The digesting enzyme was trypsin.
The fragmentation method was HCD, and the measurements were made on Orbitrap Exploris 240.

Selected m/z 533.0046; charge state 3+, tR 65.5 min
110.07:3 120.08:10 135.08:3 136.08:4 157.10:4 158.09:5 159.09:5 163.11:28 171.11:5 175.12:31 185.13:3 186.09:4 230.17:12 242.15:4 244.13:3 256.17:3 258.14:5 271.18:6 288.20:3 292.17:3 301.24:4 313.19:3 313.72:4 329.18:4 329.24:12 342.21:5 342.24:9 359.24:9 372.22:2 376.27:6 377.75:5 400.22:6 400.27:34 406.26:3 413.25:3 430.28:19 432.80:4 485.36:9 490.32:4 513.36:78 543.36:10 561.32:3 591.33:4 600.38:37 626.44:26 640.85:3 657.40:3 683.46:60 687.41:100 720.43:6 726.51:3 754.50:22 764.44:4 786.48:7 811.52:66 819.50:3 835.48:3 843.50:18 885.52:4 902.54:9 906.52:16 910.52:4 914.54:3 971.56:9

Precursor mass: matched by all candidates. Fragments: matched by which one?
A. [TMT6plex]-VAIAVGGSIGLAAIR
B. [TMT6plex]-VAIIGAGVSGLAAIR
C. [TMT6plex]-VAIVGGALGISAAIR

B fits best.

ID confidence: very high, 99%
Peak annotations: int(GV) = 157.10, y1-17 = 158.09, int(IG) = 171.11, y1 = 175.12, int(AI) = 185.13, int(GAG) = 186.09, cleaved tag = 230.17, int(IGA) = 242.15, int(GVS) = 244.13, int(LAA) = 256.17, int(SGL) = 258.14, y2-17 = 271.18, y2 = 288.20, a1 = 301.24, int(GLAA) = 313.19, int(SGLA) = 329.18, b1 = 329.24, y3-17 = 342.21, y3 = 359.24, b2 = 400.27, y4-17 = 413.25, y4 = 430.28, a3 = 485.36, b3 = 513.36, y5 = 543.36, y6 = 600.38, b4 = 626.44, b5 = 683.46, y7 = 687.41, a6 = 726.51, b6 = 754.50, y8 = 786.48, b7 = 811.52, y9 = 843.50, y10 = 914.54, y11 = 971.56